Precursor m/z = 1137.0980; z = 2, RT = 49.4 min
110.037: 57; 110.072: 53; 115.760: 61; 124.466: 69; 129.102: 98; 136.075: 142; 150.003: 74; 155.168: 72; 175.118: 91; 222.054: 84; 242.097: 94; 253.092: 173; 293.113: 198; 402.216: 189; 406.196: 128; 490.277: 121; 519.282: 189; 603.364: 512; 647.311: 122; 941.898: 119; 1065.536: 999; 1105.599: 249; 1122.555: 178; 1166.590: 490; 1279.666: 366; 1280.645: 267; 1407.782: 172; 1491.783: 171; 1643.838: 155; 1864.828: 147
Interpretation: ILYELSM[Oxidation]KLTPSYDLAPFR, 0.90
Mods: oxidation on M7
Calculated mass: 2272.1813 Da
Mass error: +0.0 ppm
Intensity explained: 62%
Protein: Peroxisomal sarcosine oxidase (PIPOX, Q9P0Z9)
Neutral mass: 2272.181 Da
Residues whose order the peaks leave open: I1-E4, L5-M7, P11-D14, A16-F18
Interpreted peaks:
136.075 immonium Y
175.118 y1
293.113 YE internal
402.216 y3-NH3
406.196 LYE internal
490.277 y4
519.282 b4
603.364 y5
1065.536 y9
1166.590 y10
1279.666 y11
1407.782 y12

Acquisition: Sample species: Homo sapiens. Cleaved with trypsin. Fragmentation used: HCD.